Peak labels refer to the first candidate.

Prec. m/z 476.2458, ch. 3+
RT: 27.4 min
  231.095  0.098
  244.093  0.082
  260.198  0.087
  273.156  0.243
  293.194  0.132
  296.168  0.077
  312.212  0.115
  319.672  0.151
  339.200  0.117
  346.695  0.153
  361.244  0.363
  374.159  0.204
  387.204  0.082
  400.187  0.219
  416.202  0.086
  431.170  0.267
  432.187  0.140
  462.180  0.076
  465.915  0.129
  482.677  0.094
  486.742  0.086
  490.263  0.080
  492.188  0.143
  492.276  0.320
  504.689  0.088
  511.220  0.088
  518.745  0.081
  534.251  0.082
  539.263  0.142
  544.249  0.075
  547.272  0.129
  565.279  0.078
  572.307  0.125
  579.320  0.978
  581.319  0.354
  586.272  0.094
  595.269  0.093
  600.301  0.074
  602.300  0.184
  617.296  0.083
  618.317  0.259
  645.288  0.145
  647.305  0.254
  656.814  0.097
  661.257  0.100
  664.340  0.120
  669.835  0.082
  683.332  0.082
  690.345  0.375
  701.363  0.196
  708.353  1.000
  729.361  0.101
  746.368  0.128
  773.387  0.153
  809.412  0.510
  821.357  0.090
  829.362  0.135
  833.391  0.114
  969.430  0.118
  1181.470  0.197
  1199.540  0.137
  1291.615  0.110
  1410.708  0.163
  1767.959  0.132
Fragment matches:
- y2 +LK, 260.198
- y3 +T, 361.244
- y4 +M, 492.276
- y5 +S, 579.320
- y6 +E, 708.353
- y7 +T, 809.412
- y10 +NEF, 1199.540
- y11^2 +K, 664.340
- b5, 618.317
- y6-18, 690.345
- y9-18^2, 534.251
- b6-18, 701.363
- b7-17^2, 416.202
- int. TE, 231.095
- int. NE, 244.093
Best candidate: VKNEFTESMTLK
Confidence: almost certain, 99%
Other possibilities: none
PTMs: none | Formula: C62H103N15O21S | Calculated mass: 1425.7174 Da | Intensity explained: 42% | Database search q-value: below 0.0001 | Protein: CarboxypepD_reg-like domain-containing protein (SAMN05444388_103111, A0A1M5KKC6) | Location: 299-310 | Order not shown by the fragments: N3-F5, L11-K12

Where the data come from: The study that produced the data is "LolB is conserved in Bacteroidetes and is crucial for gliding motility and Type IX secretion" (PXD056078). Sample: Flavobacterium johnsoniae. Protease for the digest: trypsin. Acquisition instrument: timsTOF Pro.